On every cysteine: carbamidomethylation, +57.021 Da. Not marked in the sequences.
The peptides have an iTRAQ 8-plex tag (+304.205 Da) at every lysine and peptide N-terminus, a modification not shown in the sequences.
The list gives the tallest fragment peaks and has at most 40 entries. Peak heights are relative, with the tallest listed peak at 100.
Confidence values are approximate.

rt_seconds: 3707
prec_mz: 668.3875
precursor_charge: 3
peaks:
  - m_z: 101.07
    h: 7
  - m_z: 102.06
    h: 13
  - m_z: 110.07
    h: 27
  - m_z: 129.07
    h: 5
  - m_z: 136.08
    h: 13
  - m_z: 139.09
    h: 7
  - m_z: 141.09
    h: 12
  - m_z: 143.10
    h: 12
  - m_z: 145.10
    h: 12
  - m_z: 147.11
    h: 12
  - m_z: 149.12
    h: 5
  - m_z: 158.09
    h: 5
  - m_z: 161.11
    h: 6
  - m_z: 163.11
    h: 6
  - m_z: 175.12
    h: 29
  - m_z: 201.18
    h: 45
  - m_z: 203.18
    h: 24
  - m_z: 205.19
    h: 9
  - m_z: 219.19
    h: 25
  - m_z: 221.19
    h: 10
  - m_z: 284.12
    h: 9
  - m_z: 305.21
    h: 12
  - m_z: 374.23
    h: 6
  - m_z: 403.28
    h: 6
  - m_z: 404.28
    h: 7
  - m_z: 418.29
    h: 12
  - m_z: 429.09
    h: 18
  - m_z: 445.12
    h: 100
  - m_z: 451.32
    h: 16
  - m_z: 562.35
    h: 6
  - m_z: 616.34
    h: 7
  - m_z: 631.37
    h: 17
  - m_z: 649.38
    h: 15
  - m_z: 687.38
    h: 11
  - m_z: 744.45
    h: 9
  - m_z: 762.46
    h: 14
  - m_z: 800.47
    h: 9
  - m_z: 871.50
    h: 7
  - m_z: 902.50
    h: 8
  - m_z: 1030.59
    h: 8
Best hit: GSLSLLEQAIALQAER (very strong)
Calculated monoisotopic mass: 2002.1366 Da | Error: +2.1 ppm | Share of listed intensity explained: 26% | Bonds covered: 8 of 15 | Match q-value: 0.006 | Protein: Suppression of tumorigenicity 18 protein (St18, Q9QX27) | Residues: 286-301 | Residues whose order the peaks leave open: G1-L3, L6-Q8, L12-E15
Interpreted peaks: y1 = 175.12, y5 = 616.34, y6 = 687.38, y7 = 800.47, y8 = 871.50, b3 = 562.35, b4 = 649.38, b5 = 762.46, y1-NH3 = 158.09, b4-H2O = 631.37, imm. Q = 101.07, imm. E = 102.06, tag ion = 305.21

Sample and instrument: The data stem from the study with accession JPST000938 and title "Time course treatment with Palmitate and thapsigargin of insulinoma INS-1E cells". Organism(s): Rattus rattus. Sample details: material: INS-1E insulinoma cells; strain: INS-1E. The protease used was trypsin. Spectra were recorded on LTQ Orbitrap Velos using HCD fragmentation.